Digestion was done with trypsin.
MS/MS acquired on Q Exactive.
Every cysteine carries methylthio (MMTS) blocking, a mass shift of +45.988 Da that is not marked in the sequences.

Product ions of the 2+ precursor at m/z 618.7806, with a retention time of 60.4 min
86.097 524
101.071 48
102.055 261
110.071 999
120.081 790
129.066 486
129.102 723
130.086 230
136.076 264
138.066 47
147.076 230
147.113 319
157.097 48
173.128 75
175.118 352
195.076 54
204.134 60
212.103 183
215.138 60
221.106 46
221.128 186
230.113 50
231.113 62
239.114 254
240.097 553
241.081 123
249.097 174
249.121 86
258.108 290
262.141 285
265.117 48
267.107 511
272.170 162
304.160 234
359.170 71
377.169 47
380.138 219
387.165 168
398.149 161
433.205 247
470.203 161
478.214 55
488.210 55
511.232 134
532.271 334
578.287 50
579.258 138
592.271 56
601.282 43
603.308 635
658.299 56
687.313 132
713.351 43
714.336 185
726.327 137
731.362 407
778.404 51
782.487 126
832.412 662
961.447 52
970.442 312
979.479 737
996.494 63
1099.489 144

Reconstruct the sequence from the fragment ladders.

Precursor record: m/z 618.7806 | charge 2+ | neutral mass 1235.547 Da.

y-ion ladder, read starting at the C-terminus, from H2O plus a proton (19.018):
y1 147.113: +128.095 = K
y2 262.141: +115.028 = D
y3 377.169: +115.028 = D
y4 478.214: +101.045 = T
y5 579.258: +101.044 = T
y6 726.327: +147.069 = F
y8 970.442: +244.115 = possibly F + P, or L/I + M
y9 1099.489: +129.047 = E
Step from the last y ion to MH+: 137.06 = H

Beginning at a proton (1.007), read the b ions from the N-terminus:
b2 267.107: +266.100 = possibly E + H
b3 398.149: +131.042 = M
b4 511.232: +113.083 = L/I
b5 658.299: +147.067 = F

HEMIFTTDDK, calculated mass 1235.549 Da, is the peptide that was matched. The steps do not tell L from I, so the letters chosen there are not shown by the ladders.

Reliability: 0.99
What each peak is: y1 = 147.113, y2 = 262.141, y3 = 377.169, y4 = 478.214, y5 = 579.258, y6 = 726.327, y8 = 970.442, y9 = 1099.489, b2 = 267.107, b3 = 398.149, b4 = 511.232, b5 = 658.299, b8²⁺ = 488.210, y1-H2O = 129.102, y1-NH3 = 130.086, b2-H2O = 249.097, b3-H2O = 380.138, a2 = 239.114, L/I immonium = 86.097, E immonium = 102.055, H immonium = 110.071, F immonium = 120.081